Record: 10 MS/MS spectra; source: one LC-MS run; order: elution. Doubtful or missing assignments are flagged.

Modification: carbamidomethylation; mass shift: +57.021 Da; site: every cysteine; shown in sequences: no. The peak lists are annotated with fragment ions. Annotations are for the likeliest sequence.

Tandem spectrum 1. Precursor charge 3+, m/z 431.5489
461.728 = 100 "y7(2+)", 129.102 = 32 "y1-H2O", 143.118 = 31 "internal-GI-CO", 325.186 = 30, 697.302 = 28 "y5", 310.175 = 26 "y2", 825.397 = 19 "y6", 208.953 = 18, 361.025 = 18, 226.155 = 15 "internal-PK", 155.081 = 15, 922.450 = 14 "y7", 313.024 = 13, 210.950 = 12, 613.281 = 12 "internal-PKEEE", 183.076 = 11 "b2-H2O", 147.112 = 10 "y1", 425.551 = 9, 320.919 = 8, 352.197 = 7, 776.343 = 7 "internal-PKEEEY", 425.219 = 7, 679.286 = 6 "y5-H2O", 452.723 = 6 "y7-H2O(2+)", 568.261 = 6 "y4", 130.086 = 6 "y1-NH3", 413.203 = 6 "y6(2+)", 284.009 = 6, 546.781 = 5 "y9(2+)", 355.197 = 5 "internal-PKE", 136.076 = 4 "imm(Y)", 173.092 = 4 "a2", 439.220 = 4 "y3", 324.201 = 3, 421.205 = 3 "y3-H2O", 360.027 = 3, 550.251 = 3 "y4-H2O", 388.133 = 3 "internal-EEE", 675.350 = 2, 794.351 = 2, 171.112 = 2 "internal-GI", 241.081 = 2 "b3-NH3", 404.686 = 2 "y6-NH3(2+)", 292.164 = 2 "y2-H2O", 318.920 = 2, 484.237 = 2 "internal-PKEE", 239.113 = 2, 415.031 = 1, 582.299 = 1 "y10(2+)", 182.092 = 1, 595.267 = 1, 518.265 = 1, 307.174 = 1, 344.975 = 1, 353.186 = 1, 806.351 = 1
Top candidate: Q[Deamidated]AGIPKEEEYK
Confidence in the match: medium
Other candidates: QAGIPKEEEYK as its M+1 isotope, very low

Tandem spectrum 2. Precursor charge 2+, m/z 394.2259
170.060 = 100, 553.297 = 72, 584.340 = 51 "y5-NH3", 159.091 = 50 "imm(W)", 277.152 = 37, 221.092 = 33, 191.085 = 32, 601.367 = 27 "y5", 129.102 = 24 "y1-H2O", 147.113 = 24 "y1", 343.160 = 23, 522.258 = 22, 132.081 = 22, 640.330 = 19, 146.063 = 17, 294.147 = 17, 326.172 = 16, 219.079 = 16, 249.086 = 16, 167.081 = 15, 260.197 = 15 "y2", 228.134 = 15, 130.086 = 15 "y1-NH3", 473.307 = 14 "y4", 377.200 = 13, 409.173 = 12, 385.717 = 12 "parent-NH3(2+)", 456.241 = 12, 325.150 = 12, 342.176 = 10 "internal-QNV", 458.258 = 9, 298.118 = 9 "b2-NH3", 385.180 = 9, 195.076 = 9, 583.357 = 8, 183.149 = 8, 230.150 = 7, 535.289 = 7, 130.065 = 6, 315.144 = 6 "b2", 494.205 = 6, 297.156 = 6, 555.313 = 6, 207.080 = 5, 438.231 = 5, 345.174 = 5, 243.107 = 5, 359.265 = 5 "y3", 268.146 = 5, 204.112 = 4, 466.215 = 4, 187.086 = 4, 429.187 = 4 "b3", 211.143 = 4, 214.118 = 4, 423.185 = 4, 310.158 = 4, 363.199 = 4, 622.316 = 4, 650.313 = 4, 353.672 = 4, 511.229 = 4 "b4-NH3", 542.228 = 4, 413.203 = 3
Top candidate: WQNVLK
Confidence in the match: high
Other candidates: none in contention

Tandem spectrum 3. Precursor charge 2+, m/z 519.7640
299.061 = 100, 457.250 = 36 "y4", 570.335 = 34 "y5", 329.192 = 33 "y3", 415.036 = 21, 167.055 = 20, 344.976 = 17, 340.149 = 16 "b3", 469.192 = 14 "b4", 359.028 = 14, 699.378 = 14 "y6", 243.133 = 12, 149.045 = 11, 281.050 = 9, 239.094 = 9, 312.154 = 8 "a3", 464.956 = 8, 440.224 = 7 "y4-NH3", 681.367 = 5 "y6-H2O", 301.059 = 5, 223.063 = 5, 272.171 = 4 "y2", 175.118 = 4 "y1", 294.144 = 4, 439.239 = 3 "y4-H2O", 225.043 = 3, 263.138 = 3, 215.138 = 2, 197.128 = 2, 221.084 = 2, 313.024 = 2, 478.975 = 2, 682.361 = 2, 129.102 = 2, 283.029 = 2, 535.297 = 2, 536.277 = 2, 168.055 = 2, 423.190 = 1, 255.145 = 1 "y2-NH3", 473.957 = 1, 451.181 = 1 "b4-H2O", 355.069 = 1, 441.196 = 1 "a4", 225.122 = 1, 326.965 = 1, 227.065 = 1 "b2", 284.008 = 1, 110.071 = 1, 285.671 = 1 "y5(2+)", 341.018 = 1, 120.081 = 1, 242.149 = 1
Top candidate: [Gln->pyro-Glu]-QDLEIQGPR
Confidence in the match: high
Other candidates: none in contention

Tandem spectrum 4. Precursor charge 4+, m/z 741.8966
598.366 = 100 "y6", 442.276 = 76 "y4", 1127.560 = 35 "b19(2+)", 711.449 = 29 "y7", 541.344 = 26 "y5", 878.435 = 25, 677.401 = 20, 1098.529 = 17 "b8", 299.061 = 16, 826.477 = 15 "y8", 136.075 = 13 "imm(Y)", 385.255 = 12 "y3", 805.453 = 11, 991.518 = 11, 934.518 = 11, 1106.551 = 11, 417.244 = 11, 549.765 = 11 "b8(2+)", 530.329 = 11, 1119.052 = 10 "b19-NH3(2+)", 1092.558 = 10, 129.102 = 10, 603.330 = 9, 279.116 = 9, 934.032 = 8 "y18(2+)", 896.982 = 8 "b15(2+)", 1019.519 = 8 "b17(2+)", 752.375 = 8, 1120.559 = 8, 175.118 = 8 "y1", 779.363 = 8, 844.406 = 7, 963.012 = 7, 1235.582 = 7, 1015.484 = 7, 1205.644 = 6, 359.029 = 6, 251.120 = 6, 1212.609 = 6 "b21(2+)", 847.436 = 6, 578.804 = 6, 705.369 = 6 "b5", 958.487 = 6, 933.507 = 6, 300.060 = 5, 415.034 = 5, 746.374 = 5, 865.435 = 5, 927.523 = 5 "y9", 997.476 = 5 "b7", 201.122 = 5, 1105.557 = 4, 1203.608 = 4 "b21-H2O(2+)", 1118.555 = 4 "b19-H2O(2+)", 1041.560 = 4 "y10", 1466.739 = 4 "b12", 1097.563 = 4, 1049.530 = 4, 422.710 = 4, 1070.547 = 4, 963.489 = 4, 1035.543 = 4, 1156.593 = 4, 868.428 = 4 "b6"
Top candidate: YKLHYYETPTGIKVVMNTDLGVGPIR
Confidence in the match: high
Other candidates: none in contention

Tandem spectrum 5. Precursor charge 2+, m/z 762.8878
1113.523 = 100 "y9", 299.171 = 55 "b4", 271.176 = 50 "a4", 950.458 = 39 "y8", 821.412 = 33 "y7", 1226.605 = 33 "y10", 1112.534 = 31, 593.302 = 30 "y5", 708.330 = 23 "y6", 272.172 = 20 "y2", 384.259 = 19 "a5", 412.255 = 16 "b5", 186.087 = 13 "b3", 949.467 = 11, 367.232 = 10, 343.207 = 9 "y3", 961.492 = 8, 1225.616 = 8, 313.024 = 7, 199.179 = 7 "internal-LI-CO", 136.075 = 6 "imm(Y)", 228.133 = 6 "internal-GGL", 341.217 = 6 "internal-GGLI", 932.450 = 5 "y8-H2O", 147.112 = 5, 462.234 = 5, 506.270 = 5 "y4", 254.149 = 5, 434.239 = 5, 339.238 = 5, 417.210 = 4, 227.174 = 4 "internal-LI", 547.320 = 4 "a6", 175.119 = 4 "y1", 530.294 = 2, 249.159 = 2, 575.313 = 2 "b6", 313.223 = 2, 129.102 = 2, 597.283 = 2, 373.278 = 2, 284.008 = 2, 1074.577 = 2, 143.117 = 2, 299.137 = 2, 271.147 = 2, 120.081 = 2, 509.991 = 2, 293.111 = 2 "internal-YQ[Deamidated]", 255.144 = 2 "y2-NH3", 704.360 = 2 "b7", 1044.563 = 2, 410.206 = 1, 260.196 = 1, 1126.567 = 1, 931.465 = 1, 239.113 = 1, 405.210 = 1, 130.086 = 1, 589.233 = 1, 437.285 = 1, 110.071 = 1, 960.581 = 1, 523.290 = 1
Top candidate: AGGLIYQ[Deamidated]LDSYAPR
Confidence in the match: high
Other candidates: none in contention

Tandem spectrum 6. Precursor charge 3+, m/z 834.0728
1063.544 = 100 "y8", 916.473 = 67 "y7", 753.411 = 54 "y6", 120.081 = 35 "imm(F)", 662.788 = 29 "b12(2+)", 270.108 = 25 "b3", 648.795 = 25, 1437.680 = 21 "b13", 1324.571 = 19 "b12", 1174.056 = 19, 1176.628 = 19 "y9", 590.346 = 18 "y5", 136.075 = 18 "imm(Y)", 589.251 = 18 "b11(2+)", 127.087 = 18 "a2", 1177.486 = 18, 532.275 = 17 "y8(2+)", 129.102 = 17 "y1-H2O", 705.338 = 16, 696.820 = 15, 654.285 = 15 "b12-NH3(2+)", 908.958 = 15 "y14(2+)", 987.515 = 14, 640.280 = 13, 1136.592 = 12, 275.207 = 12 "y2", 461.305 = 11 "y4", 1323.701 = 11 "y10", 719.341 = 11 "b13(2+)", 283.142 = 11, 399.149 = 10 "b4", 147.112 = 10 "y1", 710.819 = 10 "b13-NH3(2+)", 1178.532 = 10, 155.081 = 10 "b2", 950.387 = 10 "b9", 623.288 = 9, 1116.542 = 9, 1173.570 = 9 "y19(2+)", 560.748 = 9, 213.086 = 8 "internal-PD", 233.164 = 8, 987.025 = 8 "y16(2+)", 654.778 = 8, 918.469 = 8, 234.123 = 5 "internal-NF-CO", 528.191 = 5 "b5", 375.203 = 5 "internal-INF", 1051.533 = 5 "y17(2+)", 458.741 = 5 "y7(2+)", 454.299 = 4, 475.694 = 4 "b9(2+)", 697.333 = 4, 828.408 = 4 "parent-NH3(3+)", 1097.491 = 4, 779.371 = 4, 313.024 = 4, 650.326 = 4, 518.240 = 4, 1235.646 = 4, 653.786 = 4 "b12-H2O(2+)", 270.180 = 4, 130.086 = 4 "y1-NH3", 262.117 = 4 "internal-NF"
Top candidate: GPDEEGVHEINFLFYYESVKK
Confidence in the match: high
Other candidates: none in contention

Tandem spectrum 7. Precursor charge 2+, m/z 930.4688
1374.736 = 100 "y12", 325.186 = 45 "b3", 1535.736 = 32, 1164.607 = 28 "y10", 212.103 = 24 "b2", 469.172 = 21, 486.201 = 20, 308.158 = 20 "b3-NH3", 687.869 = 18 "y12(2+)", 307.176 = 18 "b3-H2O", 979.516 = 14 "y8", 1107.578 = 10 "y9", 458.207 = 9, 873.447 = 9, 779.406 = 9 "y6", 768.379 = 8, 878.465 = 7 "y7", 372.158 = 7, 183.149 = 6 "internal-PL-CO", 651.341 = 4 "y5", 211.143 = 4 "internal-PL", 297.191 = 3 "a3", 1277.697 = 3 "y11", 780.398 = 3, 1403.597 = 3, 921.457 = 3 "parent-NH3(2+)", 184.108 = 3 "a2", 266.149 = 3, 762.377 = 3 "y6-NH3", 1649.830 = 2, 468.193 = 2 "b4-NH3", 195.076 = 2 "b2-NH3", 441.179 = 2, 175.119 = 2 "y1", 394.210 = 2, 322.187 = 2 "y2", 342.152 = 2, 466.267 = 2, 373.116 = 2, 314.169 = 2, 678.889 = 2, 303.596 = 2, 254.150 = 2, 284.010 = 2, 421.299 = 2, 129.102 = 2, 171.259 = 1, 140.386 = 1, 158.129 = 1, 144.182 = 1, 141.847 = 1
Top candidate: NPLCPLGQTVQSELFR as its M+1 isotope
Confidence in the match: low
Other candidates: N[Deamidated]PLCPLGQTVQSELFR, very low

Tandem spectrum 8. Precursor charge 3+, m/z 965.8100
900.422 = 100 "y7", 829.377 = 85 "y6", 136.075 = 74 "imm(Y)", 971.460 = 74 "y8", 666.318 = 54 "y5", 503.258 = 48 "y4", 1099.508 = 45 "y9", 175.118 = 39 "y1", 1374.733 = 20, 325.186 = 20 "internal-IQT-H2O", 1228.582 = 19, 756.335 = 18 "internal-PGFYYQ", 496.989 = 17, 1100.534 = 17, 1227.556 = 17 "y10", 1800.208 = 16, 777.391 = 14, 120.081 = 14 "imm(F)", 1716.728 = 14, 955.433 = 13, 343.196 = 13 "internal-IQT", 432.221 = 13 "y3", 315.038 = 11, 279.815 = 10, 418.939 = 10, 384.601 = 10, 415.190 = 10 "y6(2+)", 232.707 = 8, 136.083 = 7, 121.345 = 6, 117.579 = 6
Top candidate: LGLTAIQTQNPGFYYQQAAYYAQER as its M+1 isotope
Confidence in the match: fairly high
Other candidates: none in contention

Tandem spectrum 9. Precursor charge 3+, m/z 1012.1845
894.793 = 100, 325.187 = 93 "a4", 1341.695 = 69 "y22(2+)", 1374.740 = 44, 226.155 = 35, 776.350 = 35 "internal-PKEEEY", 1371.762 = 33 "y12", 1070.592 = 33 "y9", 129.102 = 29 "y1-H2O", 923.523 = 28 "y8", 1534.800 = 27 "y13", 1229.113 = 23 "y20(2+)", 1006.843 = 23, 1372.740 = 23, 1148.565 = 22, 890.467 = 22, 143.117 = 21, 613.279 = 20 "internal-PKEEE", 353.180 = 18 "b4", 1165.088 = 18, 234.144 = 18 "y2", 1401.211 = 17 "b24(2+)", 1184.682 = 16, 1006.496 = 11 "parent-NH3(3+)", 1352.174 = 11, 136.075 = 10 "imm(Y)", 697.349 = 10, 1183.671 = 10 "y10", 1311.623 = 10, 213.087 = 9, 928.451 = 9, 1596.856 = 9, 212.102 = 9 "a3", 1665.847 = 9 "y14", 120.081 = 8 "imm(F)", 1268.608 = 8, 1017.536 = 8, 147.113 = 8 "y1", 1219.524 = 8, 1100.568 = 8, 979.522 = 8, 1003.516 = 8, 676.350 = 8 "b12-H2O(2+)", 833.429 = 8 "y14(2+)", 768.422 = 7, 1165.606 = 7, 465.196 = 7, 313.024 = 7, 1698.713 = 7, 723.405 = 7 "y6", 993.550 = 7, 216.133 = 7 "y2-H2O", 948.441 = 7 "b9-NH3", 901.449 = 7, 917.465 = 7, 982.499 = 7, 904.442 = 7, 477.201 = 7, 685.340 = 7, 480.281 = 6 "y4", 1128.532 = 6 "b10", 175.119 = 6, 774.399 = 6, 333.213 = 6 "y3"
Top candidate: [Gln->pyro-Glu]-QAGIPKEEEYKLMYGMLFSIRSFVSK
Confidence in the match: high
Other candidates: none in contention

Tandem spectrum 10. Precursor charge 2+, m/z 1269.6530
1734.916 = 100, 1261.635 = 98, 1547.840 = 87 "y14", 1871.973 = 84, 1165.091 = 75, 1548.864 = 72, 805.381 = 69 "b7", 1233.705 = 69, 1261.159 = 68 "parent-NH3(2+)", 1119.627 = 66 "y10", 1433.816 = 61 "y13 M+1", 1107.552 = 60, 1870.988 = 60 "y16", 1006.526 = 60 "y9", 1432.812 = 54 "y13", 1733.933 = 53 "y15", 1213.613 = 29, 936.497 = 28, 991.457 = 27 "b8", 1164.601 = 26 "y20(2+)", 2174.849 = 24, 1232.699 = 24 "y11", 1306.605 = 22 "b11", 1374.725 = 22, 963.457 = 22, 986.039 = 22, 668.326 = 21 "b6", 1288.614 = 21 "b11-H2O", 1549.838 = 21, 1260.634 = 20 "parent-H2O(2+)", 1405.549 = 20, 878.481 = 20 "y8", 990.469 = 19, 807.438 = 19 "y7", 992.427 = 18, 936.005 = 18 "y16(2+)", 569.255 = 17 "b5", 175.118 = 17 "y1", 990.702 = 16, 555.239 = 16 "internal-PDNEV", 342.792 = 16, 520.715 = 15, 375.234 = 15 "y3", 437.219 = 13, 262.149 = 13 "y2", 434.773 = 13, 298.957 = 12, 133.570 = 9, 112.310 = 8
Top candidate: LPDNEVHWDSIIIQASTMIISR
Confidence in the match: high
Other candidates: none in contention

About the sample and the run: Derived from Homo sapiens. Enzymatic digestion was performed using trypsin. Precursors were fragmented using HCD.